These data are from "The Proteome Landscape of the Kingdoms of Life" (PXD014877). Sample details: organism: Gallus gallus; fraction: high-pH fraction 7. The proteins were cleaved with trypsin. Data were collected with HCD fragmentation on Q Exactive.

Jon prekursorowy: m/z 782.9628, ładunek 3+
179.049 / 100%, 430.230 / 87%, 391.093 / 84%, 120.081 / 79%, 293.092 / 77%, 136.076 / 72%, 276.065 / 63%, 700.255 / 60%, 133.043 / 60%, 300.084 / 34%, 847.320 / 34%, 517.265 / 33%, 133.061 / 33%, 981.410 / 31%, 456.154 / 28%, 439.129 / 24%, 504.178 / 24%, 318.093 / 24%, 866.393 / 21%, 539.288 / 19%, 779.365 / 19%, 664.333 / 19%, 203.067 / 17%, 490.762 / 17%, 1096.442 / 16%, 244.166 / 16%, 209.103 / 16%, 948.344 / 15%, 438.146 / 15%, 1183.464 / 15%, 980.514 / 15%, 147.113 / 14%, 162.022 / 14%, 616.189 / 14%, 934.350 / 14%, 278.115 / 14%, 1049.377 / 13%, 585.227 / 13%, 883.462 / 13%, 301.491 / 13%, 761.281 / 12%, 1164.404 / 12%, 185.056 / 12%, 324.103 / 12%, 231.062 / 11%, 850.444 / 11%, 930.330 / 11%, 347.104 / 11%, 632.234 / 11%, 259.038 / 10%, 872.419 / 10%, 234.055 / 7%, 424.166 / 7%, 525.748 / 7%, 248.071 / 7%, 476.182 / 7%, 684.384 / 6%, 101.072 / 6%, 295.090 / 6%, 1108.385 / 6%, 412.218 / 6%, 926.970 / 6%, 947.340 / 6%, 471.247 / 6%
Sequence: HASSSDDFSDDSDDSDFSPGEK
Reliability: firm, 99%
Monoisotopic mass: 2345.8680 Da
Mass error: -0.6 ppm
Share of listed intensity explained: 39%
Cleavages seen: 15 of 21
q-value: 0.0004
Protein match: Zinc finger CCCH domain-containing protein 4 (ZC3H4, A0A8V0Y7F5)
Protein positions: 388-409
Organism: Gallus gallus
Order not fixed by the main ion series: H1-A2, S3-D6, P19-E21
Peak identities: y1 147.11; y4 430.23; y5 517.27; y6 664.33; y7 779.37; y8 866.39; y9 981.41; y10 1096.44; y11 1183.46; b2 209.10; b6 585.23; b7 700.26; b8 847.32; b8(2+) 424.17; b9 934.35; b10 1049.38; b11 1164.40; y4-H2O 412.22; y17-H2O(2+) 930.33; internal SDD-H2O 300.08; internal SDD 318.09; immonium F 120.08